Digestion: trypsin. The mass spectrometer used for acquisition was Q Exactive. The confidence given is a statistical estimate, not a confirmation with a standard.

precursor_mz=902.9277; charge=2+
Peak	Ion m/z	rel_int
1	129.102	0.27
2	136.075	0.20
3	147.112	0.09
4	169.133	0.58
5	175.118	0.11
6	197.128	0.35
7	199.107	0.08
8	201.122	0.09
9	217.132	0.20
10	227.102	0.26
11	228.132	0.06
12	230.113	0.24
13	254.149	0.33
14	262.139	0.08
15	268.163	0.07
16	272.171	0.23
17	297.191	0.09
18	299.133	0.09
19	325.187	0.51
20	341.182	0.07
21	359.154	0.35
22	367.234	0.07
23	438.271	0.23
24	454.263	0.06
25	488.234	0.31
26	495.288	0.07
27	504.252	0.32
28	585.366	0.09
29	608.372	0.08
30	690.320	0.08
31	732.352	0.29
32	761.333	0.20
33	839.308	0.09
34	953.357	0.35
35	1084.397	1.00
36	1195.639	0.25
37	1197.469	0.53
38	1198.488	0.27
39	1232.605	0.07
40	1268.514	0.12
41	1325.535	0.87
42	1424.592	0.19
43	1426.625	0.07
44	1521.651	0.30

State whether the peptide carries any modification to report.
Yes, list methylthio (MMTS) blocking on C11.

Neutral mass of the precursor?
Evaluating 2 × (m/z − 1.00728) gives 1803.841 Da.

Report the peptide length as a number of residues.
Peptide length = 18 residues.

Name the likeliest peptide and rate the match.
{"LGLPVGAIMNC(+45.99)ADNSGAR": 0.99}

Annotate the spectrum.
ion	m/z
internal PV-CO	169.133
y1	175.118
internal PV	197.128
internal VGA	228.132
internal PVG	254.149
internal GLP	268.163
internal PVGA	325.187
internal GLPV	367.234
internal PVGAI	438.271
y5	504.252
b7	608.372
y7	690.320
y15²⁺	761.333
y8	839.308
y9	953.357
y10	1084.397
y11	1197.469
y12	1268.514
y13	1325.535
y14	1424.592
y15	1521.651

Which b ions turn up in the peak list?
b7.

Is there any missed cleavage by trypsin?
The peptide contains none.

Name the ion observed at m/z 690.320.
The annotation at m/z 690.320 is y7, which stands for the last 7 residues (ADNSGAR), charge 1+.